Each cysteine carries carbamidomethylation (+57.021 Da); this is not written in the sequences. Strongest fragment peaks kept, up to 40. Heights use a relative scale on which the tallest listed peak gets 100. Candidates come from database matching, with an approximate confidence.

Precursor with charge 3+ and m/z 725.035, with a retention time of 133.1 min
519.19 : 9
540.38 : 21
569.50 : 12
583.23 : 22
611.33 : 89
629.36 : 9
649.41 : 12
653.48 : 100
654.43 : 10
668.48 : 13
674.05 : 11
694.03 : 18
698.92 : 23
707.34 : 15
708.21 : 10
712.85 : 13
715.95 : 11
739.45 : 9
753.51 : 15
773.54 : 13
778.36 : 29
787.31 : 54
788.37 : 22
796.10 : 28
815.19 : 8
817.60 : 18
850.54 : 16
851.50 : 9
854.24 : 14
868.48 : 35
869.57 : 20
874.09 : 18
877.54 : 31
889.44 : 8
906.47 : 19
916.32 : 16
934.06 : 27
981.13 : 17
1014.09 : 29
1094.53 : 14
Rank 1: VLTILQAEPEYEGFYICK (confidence 0.99)
Modified residues: only the fixed ones
Intensity explained: 62%
Cleavages seen: 13 of 17
Measured neutral mass: 2172.083 Da
Order not shown by the fragments: V1-L2, T3-I4, P9-E10, G13-F14
Explained peaks: 540.38 is b(5) or y(8)++, 583.23 is y(4), 629.36 is b(11)++, 653.48 is y(10)++, 668.48 is b(6), 694.03 is b(12)++, 739.45 is b(7), 753.51 is y(12)++, 787.31 is y(6), 788.37 is y(6) isotope, 796.10 is b(14)++, 817.60 is y(13)++, 868.48 is b(8), 869.57 is b(8) isotope, 874.09 is y(14)++, 877.54 is b(15)++, 916.32 is y(7), 934.06 is b(16)++, 981.13 is y(16)++, 1014.09 is b(17)++, 1094.53 is b(10)

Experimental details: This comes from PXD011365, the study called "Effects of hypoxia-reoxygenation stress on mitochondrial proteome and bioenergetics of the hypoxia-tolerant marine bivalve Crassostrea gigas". organism=Magallana gigas. The sample: material: gill mitochondria; extract: phosphoprotein-enriched mitochondrial proteins. Enzymatic digestion was performed using trypsin. Fragmented using CID. MS2 resolution: low (0.5 m/z tolerance).